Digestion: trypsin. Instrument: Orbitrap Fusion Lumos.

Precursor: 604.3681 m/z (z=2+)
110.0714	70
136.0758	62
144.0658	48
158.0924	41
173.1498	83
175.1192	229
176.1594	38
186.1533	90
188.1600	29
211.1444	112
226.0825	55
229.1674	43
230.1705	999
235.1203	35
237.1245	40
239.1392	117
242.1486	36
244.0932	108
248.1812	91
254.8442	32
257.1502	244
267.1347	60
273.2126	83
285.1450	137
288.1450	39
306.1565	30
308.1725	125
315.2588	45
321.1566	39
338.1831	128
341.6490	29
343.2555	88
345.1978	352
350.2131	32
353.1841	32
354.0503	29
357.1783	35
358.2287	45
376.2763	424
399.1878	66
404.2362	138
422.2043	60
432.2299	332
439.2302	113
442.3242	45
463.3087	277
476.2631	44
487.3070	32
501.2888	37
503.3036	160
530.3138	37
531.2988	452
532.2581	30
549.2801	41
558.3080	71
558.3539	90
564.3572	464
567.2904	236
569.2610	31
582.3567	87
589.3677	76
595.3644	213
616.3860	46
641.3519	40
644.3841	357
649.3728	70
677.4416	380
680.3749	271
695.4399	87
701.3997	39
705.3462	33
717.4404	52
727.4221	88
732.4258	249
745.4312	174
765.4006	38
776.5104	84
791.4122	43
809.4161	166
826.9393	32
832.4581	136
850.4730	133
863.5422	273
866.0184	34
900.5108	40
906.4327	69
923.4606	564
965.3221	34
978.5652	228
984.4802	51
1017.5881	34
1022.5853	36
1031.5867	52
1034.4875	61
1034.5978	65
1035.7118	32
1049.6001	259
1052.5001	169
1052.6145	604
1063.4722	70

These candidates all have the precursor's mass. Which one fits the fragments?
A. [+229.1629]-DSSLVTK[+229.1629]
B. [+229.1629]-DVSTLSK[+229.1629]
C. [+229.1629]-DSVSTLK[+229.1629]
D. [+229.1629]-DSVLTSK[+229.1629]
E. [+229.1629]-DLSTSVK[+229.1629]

D
The b and y ions that match come to 6 for A, 8 for B, 8 for C, 12 for D and 4 for E.

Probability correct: 0.99
Ions assigned: 376.2763 y1 | 463.3087 y2 | 564.3572 y3 | 677.4416 y4 | 776.5104 y5 | 863.5422 y6 | 345.1978 b1 | 432.2299 b2 | 531.2988 b3 | 644.3841 b4 | 745.4312 b5 | 832.4581 b6 | 727.4221 b5-H2O | 404.2362 a2 | 503.3036 a3 | 616.3860 a4 | 717.4404 a5 | 595.3644 parent-H2O++ | 230.1705 whole tag